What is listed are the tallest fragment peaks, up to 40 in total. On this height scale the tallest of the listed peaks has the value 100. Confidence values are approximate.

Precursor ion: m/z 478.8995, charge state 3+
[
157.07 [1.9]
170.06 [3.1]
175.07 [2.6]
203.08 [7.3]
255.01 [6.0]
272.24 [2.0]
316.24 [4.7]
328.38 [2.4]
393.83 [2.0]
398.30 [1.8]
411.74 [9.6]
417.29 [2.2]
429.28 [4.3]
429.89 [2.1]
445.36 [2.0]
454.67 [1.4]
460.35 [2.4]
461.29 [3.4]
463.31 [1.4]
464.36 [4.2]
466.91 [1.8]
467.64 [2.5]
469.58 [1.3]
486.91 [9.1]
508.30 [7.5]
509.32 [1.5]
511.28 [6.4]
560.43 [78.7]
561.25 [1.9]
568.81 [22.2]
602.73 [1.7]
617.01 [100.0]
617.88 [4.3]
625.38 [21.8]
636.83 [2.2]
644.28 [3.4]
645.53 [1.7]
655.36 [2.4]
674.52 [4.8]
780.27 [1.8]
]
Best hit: SDIFDAMFPVHR (99%)
Mods: none
Elemental formula: C65H95N17O18S
Calculated monoisotopic mass: 1433.6762 Da
Precursor error: +0.3 ppm
Neutral mass: 1433.677 Da
Peak labels: y10++ (617.01) | y9++ (560.43) | y10+++ (411.74) | y8++ (486.91) | y4 (508.30) | b2 (203.08) | y11++ (674.52) | y7++ (429.28) | b8++ (464.36) | y5++ (328.38) | y5 (655.36) | y6++ (393.83) | y4 iso1 (509.32)

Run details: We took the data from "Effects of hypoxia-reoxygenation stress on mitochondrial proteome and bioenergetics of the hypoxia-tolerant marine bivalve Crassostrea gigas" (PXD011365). Organism(s): Magallana gigas. Digested with trypsin. Low-resolution MS/MS; allow 0.5 m/z on fragment masses.